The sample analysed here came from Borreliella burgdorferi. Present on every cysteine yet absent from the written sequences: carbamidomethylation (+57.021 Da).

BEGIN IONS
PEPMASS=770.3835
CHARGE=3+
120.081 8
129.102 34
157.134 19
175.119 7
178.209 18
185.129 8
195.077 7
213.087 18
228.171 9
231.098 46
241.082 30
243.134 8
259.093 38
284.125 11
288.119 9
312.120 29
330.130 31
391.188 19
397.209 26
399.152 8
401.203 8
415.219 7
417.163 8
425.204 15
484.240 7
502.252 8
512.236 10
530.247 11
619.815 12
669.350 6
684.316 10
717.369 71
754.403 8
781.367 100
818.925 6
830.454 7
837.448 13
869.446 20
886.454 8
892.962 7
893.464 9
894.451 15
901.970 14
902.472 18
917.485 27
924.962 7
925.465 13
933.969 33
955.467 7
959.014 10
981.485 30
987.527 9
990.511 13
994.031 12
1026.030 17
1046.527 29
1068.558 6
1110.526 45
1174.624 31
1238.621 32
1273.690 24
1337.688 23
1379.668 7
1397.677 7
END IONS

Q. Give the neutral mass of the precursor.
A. Taking the proton mass 1.00728 off the m/z and then multiplying by 3 gives 2308.129 Da.

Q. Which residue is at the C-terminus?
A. R (arginine).

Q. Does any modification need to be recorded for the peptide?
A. Yes, namely oxidation on M18.

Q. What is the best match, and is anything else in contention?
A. EEAIETEGIVKESLPNTM[+15.9949]FR
Posterior probability: 0.99

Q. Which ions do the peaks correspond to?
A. y6 (781.367), y6-CH4SO (717.369), a2 (231.098), y9 (1110.526), b2 (259.093), y16^2 (933.969), y10 (1238.621), b3 (330.130), y10-CH4SO (1174.624), y8 (981.485), b2-H2O (241.082), y9-CH4SO (1046.527), b3-H2O (312.120), y8-CH4SO (917.485), y11-CH4SO (1273.690), y11 (1337.688), y15^2 (869.446), y6^2 (391.188), AI-CO internal (157.134), y16-CH4SO^2 isotope (902.472), y18^2 (1026.030), y7 (894.451), b4-H2O (425.204), y16-CH4SO^2 (901.970), y15-CH4SO^2 (837.448), y17^2 (990.511), y16-H2O^2 isotope (925.465), y18-CH4SO^2 (994.031), y10^2 (619.815), y5 (684.316), VK internal (228.171), TEG internal (288.119), ETEG internal (417.163), immonium F (120.081), y13^2 (754.403), IE internal (243.134), AI internal (185.129), TEGI internal (401.203), y7-CH4SO (830.454), b13-H2O (1397.677), y16-H2O^2 (924.962), y1 (175.119), AIET internal (415.219), y11^2 (669.350), y14^2 (818.925)

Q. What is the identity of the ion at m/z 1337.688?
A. The peak at m/z 1337.688 belongs to y11, i.e. the last 11 residues (VKESLPNTMFR), charge 1+.

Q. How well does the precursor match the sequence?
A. Computed m/z 770.3825, giving +1.3 ppm error.

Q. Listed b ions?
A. b2 and b3.